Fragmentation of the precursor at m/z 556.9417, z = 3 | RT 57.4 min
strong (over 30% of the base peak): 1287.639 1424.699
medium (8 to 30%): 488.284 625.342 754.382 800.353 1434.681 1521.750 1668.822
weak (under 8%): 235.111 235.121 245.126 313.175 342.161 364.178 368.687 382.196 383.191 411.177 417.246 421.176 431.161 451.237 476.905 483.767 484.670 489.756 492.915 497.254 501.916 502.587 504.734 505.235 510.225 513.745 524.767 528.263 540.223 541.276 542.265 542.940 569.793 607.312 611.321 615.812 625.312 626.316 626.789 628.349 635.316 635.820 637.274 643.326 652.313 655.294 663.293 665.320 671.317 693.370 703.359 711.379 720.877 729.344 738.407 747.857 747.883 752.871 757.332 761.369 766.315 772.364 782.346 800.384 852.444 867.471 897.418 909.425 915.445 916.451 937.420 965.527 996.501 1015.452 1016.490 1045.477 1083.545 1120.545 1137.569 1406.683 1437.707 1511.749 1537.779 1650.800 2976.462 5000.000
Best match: FPHGYAELEHALER
P(correct): 99%
Not ruled out: none
Chemical formula: C76H109N21O22
Theoretical neutral mass: 1667.8056 Da
Mass error: -1.4 ppm
Backbone bonds with an ion: 11 of 13
Observed mass: 1667.803 Da
Order not fixed by the main ion series: Y5-A6, L12-E13
Annotated peaks:
  235.121 internal PH
  245.126 b2
  313.175 y5^2
  364.178 b3-H2O
  368.687 y6-H2O^2
  417.246 y3
  421.176 internal GYAE
  488.284 y4
  489.756 y8-H2O^2
  513.745 b9-H2O^2
  615.812 y10^2
  625.342 y5
  626.789 b11^2
  635.316 y11-H2O^2
  655.294 b6-H2O
  747.857 b13^2
  752.871 y13-NH3^2
  754.382 y6
  761.369 y13^2
  867.471 y7
  897.418 b8-H2O
  915.445 b8
  996.501 y8
  1287.639 y11
  1406.683 y12-H2O
  1424.699 y12
  1521.750 y13
  1668.822 parent

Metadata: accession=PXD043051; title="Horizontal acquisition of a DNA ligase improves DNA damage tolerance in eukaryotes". This one is from Adineta vaga. The sample: material: whole animal soluble protein extract. The protein sample was treated with trypsin for digestion. The experiment used timsTOF Pro as its mass spectrometer.